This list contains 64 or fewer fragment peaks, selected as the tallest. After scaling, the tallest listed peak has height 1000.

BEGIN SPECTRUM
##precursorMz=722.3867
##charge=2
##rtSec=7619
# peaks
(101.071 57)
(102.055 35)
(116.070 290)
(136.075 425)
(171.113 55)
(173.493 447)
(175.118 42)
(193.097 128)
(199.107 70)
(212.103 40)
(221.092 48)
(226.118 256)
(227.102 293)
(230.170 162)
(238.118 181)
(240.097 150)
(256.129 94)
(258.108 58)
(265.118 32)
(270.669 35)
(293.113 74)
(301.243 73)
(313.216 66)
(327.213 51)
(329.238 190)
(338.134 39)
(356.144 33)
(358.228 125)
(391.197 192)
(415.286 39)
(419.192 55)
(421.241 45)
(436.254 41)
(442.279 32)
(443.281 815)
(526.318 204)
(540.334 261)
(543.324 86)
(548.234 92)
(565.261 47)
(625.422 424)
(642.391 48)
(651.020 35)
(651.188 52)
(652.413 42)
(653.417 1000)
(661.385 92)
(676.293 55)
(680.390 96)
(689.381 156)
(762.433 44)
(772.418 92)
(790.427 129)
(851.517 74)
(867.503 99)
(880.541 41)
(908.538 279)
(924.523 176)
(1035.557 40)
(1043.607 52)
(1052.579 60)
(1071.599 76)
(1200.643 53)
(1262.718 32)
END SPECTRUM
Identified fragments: 116.070 y1 +P; 329.238 b1 +(tmt)-V; 443.281 b2 +N; 540.334 b3 +P; 653.417 b4 +L; 851.517 b6 +PT; 908.538 b7 +G; 1071.599 b8 +Y; 1200.643 b9 +E; 226.118 y2-H2O; 227.102 y2-NH3; 356.144 y3-NH3; 676.293 y6-H2O; 301.243 a1; 415.286 a2; 625.422 a4; 880.541 a7; 1043.607 a8; 171.113 PT-CO internal; 193.097 GY-CO internal; 199.107 PT internal; 212.103 NP internal; 221.092 GY internal; 238.118 PTG-H2O internal; 240.097 EQ-H2O internal; 256.129 PTG internal; 258.108 EQ internal; 265.118 YE-CO internal; 293.113 YE internal; 419.192 PTGY internal; 548.234 PTGYE internal; 101.071 imm Q; 102.055 imm E; 136.075 imm Y; 230.170 tag ion
ID: (tmt)-VNPLPTGYEQP (prob. 99%)
Chemical formula: C63[13C]4H103N14[15N]O20 | Calculated mass: 1442.7608 Da | Explained intensity: 70% | Backbone bonds with an ion: 9 of 10 | Observed mass: 1442.759 Da | Residues whose order the peaks leave open: P5-T6

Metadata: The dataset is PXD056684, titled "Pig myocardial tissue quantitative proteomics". Sample species: Sus scrofa domesticus. Sample conditions: strain: Large White; material: myocardial tissue. Digestion: trypsin. Fragmentation by HCD; spectra measured on Orbitrap Fusion.